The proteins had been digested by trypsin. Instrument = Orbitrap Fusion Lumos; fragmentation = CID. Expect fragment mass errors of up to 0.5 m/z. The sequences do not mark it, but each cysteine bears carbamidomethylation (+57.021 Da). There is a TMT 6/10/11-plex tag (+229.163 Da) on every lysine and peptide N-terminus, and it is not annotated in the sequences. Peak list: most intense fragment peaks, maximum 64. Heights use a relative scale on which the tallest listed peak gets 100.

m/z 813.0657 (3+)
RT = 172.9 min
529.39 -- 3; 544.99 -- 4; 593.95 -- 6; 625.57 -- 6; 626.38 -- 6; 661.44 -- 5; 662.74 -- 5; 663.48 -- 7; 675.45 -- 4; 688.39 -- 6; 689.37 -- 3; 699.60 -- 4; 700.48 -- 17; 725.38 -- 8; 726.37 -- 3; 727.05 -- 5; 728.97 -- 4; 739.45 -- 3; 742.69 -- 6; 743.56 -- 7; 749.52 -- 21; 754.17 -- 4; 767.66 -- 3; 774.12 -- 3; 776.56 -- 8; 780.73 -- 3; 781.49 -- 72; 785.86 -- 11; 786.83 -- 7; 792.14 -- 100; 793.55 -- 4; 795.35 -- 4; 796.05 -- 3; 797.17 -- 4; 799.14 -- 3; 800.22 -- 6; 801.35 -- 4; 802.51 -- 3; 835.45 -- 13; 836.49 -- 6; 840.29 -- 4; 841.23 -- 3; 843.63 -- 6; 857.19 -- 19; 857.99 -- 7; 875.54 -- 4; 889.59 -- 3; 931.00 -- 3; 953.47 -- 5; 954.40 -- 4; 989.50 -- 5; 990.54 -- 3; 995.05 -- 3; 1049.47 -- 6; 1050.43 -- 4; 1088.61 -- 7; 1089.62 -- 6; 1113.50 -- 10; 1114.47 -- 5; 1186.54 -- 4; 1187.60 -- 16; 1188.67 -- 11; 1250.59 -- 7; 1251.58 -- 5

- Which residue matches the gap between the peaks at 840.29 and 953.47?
  The gap amounts to 113.18; the matching residue is leucine or isoleucine (L/I) at residue mass 113.08.

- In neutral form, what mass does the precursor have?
  By the relation M = (m/z − 1.00728) × 3, M is 2436.175 Da.

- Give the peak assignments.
  725.38,y5
840.29,y6
953.47,y7
1113.50,y8
1250.59,y9
675.45,y10²⁺
875.54,y14²⁺
688.39,b4
835.45,b5
989.50,b7
1088.61,b8
1187.60,b9
857.19,b13²⁺
689.37,b4 13C
726.37,y5 13C
836.49,b5 13C
954.40,y7 13C
990.54,b7 13C
1089.62,b8 13C
1114.47,y8 13C
1188.67,b9 13C
1251.58,y9 13C

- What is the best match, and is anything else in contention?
  - EISEFPGVVHCLDFQQM(+15.99)R [0.99]

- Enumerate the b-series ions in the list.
  b4, b5, b7, b8, b9 and b13.

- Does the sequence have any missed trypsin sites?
  None.